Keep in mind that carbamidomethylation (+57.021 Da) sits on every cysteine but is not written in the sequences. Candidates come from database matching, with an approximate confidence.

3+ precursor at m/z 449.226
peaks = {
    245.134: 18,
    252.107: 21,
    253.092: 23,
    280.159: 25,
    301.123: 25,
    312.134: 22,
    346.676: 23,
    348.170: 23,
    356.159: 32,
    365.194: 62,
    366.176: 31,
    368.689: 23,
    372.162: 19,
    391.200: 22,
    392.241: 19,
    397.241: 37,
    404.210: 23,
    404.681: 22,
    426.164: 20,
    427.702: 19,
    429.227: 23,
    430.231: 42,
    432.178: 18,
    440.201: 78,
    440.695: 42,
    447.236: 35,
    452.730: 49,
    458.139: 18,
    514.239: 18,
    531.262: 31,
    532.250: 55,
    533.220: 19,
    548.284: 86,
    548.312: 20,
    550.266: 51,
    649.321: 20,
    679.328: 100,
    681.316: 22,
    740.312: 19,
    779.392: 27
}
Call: N[Deamidated]HITTVMTHYK
Match confidence: highly likely
Alternative assignments: NHITTVMTHYK via the M+1 peak - less likely
PTMs: deamidation on N1
Theoretical neutral mass: 1344.6496 Da
Matched intensity: 39%
Cleavages seen: 5 of 10
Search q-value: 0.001
Protein: Endo-1,4-beta-xylanase Z (xynZ, P10478)
Order taken from the database: N1-H2, T4-V6, H9-K11
What each peak is for the first candidate: 447.236 y3, 548.284 y4, 679.328 y5, 365.194 y9+++, 253.092 b2, 366.176 b3, 429.227 y3-H2O, 531.262 y4-NH3, 348.170 b3-H2O, 550.266 b5-H2O, 649.321 b6-H2O, 533.220 internal-MTHY

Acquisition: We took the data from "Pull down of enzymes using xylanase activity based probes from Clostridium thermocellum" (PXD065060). Organism(s): Acetivibrio thermocellus DSM 2360. Recorded for this sample: strain: DSM 2360; material: secretome; medium: MTC medium with cellobiose. The peptides come from proteins digested with trypsin. MS/MS acquired on timsTOF HT.